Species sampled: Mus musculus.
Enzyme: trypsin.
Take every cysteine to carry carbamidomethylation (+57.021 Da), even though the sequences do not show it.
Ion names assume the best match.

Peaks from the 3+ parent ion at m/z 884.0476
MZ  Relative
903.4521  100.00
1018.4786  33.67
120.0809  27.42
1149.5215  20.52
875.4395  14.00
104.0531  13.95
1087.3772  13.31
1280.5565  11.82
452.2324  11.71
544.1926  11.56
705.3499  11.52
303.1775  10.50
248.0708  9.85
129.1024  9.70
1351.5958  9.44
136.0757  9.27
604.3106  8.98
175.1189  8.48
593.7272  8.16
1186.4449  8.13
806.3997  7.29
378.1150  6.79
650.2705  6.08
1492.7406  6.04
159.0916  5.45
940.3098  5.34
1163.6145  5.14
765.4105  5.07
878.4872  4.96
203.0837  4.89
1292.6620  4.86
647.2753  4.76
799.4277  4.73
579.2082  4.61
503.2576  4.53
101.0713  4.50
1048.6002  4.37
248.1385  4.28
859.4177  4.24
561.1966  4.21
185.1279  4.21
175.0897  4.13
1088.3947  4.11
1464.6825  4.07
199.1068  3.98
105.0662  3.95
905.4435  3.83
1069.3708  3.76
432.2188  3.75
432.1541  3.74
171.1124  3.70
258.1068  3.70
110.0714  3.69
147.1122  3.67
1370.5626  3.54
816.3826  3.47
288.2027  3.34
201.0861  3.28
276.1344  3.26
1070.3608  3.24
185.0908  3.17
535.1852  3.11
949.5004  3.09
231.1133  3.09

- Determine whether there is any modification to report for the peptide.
  The answer is no.

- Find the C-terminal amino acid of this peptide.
  R = arginine.

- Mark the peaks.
  175.1189 is y1 +R, 303.1775 is y2 +Q, 432.2188 is y3 +E, 503.2576 is y4 +A, 604.3106 is y5 +T, 705.3499 is y6 +T, 806.3997 is y7 +T, 903.4521 is y8 +P, 452.2324 is y8^2, 1018.4786 is y9 +D, 1149.5215 is y10 +M, 1280.5565 is y11 +M, 1351.5958 is y12 +A, 1464.6825 is y13 +L, 248.0708 is b2 +SC, 579.2082 is b5 +TTE, 940.3098 is b8 +SCN, 1087.3772 is b9 +F, 1186.4449 is b10 +V, 1370.5626 is b12 +LA, 432.1541 is b4-H2O, 561.1966 is b5-H2O, 1069.3708 is b9-H2O, 1070.3608 is b9-NH3, 171.1124 is internal PT-CO, 175.0897 is internal AM-CO, 185.1279 is internal LA, 199.1068 is internal PT, 201.0861 is internal AE, 203.0837 is internal AM, 258.1068 is internal EQ, 378.1150 is internal MMD, 101.0713 is imm Q, 104.0531 is imm M, 120.0809 is imm F

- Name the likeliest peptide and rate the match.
  SCTTESCNFVLAMMDPTTTAEQR
Probability: 99%